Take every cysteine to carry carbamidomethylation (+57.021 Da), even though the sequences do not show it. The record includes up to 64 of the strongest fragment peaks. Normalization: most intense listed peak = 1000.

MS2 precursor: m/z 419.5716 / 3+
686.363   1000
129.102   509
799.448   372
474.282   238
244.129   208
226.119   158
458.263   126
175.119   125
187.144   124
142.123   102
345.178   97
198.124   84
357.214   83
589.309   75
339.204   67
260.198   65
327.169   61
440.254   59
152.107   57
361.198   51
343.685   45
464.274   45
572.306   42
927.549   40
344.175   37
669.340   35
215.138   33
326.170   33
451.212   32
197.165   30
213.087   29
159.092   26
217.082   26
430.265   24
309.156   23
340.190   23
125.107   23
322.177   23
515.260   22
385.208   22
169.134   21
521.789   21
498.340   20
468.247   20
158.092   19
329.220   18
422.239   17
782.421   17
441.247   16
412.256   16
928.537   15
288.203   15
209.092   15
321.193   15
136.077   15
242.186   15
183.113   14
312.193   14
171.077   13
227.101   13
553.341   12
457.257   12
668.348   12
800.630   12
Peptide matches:
1. LTN[Deamidated]KLPDLWR	99%
PTMs: deamidation on N3 | Molecular formula: C58H93N15O16 | Monoisotopic mass: 1255.6925 Da | Error: +0.4 ppm | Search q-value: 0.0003 | Observed mass: 1255.693 Da
Annotation:
| m/z | ion |
|---|---|
| 158.092 | y(1)-NH3 |
| 159.092 | imm. W |
| 175.119 | y(1) |
| 187.144 | a(2) |
| 213.087 | internal PD |
| 215.138 | b(2) |
| 217.082 | internal TN[Deamidated] |
| 242.186 | internal KL |
| 244.129 | internal N[Deamidated]K |
| 326.170 | internal LPD |
| 327.169 | internal TN[Deamidated]K-H2O |
| 343.685 | y(5)^2+ |
| 344.175 | y(2)-NH3 |
| 345.178 | internal TN[Deamidated]K |
| 357.214 | internal N[Deamidated]KL |
| 361.198 | y(2) |
| 430.265 | a(4) |
| 440.254 | b(4)-H2O |
| 457.257 | y(3)-NH3 |
| 458.263 | b(4) |
| 464.274 | y(7)^2+ |
| 474.282 | y(3) |
| 521.789 | y(8)^2+ |
| 553.341 | b(5)-H2O |
| 572.306 | y(9)^2+ |
| 589.309 | y(4) |
| 668.348 | y(5)-H2O |
| 669.340 | y(5)-NH3 |
| 686.363 | y(5) |
| 782.421 | y(6)-NH3 |
| 799.448 | y(6) |
| 927.549 | y(7) |

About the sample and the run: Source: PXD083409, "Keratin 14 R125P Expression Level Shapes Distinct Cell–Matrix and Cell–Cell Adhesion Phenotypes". This one is from Homo sapiens. Sample details: material: integrin adhesion complexes from keratinocytes; time: 72 h culture; extract: DTBP-crosslinked integrin adhesion complex isolation, in-gel trypsin digestion. Digestion was done with trypsin. The experiment used Q Exactive HF as its mass spectrometer.